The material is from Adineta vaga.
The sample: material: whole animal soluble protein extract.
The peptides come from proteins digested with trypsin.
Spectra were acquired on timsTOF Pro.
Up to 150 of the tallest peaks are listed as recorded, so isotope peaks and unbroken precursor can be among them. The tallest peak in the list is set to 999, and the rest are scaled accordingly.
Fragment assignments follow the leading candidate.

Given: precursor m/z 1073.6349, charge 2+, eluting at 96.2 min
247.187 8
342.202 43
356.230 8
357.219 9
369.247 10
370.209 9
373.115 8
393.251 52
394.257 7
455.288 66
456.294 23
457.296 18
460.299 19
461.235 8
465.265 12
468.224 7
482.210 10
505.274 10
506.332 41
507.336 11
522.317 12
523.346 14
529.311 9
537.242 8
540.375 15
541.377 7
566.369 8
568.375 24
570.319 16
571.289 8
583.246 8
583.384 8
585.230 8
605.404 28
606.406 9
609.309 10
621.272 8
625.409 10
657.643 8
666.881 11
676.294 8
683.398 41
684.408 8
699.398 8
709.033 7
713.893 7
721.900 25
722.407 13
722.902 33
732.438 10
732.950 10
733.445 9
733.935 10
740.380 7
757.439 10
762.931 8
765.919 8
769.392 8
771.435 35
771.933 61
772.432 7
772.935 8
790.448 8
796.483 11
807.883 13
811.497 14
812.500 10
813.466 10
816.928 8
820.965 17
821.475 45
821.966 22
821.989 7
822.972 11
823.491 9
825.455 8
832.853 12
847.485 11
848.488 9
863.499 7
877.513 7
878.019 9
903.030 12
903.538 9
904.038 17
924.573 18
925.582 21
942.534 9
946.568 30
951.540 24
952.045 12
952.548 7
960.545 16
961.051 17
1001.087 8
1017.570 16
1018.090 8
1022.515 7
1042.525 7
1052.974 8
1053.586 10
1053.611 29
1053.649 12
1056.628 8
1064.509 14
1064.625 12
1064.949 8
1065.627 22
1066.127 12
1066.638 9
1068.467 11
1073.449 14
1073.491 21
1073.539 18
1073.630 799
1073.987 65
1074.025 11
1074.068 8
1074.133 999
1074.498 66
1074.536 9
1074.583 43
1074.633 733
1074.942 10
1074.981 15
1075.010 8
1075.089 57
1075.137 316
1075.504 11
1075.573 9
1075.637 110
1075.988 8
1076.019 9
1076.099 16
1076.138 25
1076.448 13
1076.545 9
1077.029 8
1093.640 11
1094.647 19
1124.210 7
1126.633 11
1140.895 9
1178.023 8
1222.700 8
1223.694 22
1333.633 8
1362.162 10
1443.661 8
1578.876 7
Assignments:
m/z 393.251: y3
m/z 506.332: y4
m/z 605.404: y5
m/z 946.568: y8
m/z 1093.640: y9
m/z 1222.700: y10
m/z 732.438: y12++
m/z 1578.876: y13
m/z 903.030: y15++
m/z 960.545: y16++
m/z 342.202: b3
m/z 455.288: b4
m/z 568.375: b5
m/z 683.398: b6
m/z 811.497: b7
m/z 924.573: b8
m/z 1053.611: b9
m/z 721.900: b12++
m/z 771.435: b13++
m/z 820.965: b14++
m/z 877.513: b15++
m/z 951.540: y16-H2O++
m/z 762.931: b13-NH3++
m/z 942.534: b16-NH3++
m/z 540.375: a5
m/z 1064.625: prec-H2O++
m/z 1073.630: prec++
m/z 394.257: y3 iso1
m/z 456.294: b4 iso1
m/z 507.336: y4 iso1
m/z 541.377: a5 iso1
m/z 606.406: y5 iso1
m/z 684.408: b6 iso1
m/z 722.407: b12++ iso1
m/z 771.933: b13++ iso1
m/z 772.432: b13++ iso2
m/z 772.935: b13++ iso3
m/z 812.500: b7 iso1
m/z 878.019: b15++ iso1
m/z 903.538: y15++ iso1
m/z 904.038: y15++ iso2
m/z 925.582: b8 iso1
m/z 952.045: y16-H2O++ iso1
m/z 952.548: y16-H2O++ iso2
m/z 961.051: y16++ iso1
Putative IDs:
* LIDLLDKLEFNQVVIFVK (confidence 0.65)
* LLDLLDKLEFNQVVIFVK (confidence 0.35)
I/L variants: identical fragment masses.
Neutral mass: 2145.255 Da